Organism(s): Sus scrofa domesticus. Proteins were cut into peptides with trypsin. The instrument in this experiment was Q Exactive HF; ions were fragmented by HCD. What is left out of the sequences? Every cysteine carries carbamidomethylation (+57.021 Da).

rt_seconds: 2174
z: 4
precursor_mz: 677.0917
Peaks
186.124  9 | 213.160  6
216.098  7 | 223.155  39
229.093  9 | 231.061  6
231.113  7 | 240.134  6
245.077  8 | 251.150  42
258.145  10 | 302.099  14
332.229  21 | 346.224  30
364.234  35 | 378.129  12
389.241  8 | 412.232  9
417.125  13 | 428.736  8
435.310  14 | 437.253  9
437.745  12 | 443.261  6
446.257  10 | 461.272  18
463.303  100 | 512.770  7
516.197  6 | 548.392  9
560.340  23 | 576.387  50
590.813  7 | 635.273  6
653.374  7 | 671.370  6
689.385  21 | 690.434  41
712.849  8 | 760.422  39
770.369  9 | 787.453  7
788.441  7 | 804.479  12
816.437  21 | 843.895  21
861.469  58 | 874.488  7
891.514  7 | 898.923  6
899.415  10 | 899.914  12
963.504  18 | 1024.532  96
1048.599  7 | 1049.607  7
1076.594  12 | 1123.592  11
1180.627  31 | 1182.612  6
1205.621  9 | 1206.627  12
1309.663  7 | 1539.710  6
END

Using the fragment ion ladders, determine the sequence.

A neutral mass of 2704.338 Da follows from the precursor at m/z 677.0917 with charge 4+.

y series, read from the C-terminus, starting from water plus a proton (19.018):
y? 332.229: +313.211 = an open gap
y? 461.272: +129.043 = E
y? 560.340: +99.068 = V
y? 689.385: +129.045 = E
y? 760.422: +71.037 = A
y? 861.469: +101.047 = T
y? 1024.532: +163.063 = Y
y? 1123.592: +99.060 = V
y? 1180.627: +57.035 = G
y? 1309.663: +129.036 = E
y? 1539.710: +230.047 = possibly D + D
Spacing between the final y ion and MH+: 1165.63 = an open gap

b-ion ladder, read starting at the N-terminus, from a single proton (1.007):
b2 251.150: +250.143 = a mass that would fit H + L/I
b3 364.234: +113.084 = L/I
b4 463.303: +99.069 = V
b5 576.387: +113.084 = L/I
b6 690.434: +114.047 = N
b7 804.479: +114.045 = N
b8 891.514: +87.035 = S

The complement of y 1539.710 lies 275.13 from b 891.514: a mass that would fit F + Q, or K + M(+15.99)

That gives {250.143}LVLNNS{275.13}{230.047}EGVYTAEVE{313.211}; these steps do not settle the rest. L = Leu or Ile.

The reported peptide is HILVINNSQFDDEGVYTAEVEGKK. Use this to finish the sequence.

250.143 Da is HI, whose residues add up to 250.143.
275.13 Da is QF, whose residues add up to 275.127.
230.047 Da is DD, whose residues add up to 230.054.
313.211 Da is GKK, whose residues add up to 313.211.
Calculated mass 2704.334 Da; observed 2704.338 Da.

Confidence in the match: confident, 99%
Fragment assignments: {"186.12": "int. GK", "213.16": "int. LV", "216.10": "int. SQ", "223.16": "a(2)", "229.09": "int. NN", "231.06": "int. DD", "245.08": "int. DE", "251.15": "b(2)", "302.10": "int. DEG", "332.23": "y(3)", "346.22": "b(3)-H2O", "364.23": "b(3)", "378.13": "int. FDD", "417.13": "int. DDEG", "435.31": "a(4)", "437.25": "b(8)-H2O(2+)", "437.75": "b(8)-NH3(2+)", "443.26": "y(4)-H2O", "446.26": "b(8)(2+)", "461.27": "y(4)", "463.30": "b(4)", "512.77": "y(9)(2+)", "548.39": "a(5)", "560.34": "y(5)", "576.39": "b(5)", "590.81": "y(11)(2+)", "671.37": "y(6)-H2O", "689.39": "y(6)", "690.43": "b(6)", "712.85": "y(13)(2+)", "760.42": "y(7)", "770.37": "y(14)(2+)", "787.45": "b(7)-NH3", "804.48": "b(7)", "843.90": "y(15)(2+)", "861.47": "y(8)", "891.51": "b(8)", "898.92": "y(16)-H2O(2+)", "899.42": "y(16)-NH3(2+)", "899.91": "y(16)-NH3(2+) 13C", "1024.53": "y(9)", "1123.59": "y(10)", "1180.63": "y(11)", "1309.66": "y(12)", "1539.71": "y(14)"}